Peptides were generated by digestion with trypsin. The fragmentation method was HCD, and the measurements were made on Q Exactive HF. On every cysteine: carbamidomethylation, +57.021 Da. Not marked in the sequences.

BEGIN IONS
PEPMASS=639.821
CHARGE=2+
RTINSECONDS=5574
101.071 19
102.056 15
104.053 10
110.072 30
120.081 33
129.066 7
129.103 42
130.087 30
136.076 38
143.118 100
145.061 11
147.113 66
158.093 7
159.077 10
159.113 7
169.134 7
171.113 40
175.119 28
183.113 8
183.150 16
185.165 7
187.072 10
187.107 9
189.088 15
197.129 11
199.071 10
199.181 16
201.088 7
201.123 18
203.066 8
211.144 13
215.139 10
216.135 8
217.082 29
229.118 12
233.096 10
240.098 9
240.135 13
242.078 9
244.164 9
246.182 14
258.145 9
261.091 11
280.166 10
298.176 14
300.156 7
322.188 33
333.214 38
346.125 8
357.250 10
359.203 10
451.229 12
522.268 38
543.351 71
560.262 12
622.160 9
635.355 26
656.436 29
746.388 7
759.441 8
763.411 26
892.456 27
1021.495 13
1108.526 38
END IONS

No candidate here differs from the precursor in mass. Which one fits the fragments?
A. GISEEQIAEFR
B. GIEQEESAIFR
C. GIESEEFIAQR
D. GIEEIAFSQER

It's A: GISEEQIAEFR. Matched ions (b and y): 11 for A, 5 for B, 6 for C and 4 for D.

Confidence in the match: high
Identified fragments: immonium Q 101.071, immonium E 102.056, immonium F 120.081, a2 143.118, y1-NH3 158.093, b2 171.113, y1 175.119, b3-H2O 240.135, b3 258.145, y2 322.188, internal SEE 346.125, y3 451.229, y4 522.268, y5 635.355, y6-NH3 746.388, y6 763.411, y7 892.456, y8 1021.495, y9 1108.526